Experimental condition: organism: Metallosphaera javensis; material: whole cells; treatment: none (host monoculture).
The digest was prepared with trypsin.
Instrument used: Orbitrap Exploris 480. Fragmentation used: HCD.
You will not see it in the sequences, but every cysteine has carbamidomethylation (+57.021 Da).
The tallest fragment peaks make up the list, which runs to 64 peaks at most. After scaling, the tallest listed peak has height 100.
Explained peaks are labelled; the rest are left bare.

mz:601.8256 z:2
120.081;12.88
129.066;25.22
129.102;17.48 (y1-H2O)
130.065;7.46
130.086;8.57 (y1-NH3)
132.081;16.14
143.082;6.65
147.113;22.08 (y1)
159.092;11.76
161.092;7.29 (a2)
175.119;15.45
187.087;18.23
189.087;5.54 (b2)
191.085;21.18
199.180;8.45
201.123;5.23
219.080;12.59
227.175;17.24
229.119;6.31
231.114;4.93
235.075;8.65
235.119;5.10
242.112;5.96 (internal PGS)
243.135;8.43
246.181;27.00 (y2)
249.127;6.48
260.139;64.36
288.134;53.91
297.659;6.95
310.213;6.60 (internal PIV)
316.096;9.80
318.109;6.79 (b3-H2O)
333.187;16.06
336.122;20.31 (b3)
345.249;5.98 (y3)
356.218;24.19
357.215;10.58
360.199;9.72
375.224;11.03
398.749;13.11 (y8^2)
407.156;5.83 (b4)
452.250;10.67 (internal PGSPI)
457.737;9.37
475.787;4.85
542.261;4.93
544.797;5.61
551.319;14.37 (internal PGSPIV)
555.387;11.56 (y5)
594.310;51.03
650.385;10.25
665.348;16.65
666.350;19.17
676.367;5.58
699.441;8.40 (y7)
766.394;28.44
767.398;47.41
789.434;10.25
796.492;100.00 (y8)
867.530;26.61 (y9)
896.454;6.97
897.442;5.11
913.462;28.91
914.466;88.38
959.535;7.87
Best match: TSM(+15.99)APGSPIVVK
Match confidence: 99%
Mods: oxidation on M3 | Molecular formula: C52H91N13O17S | Precursor error: -0.8 ppm | Bonds covered: 8 of 11 | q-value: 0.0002 | Order taken from the database: T1-S2, G6-S7, P8-I9
Probably mixed in: TWFTAPHGAGR (2+), giving y1 175.119, b2 288.134, y4 360.199, y6 594.310, y7 665.348, y8 766.394, y9 913.462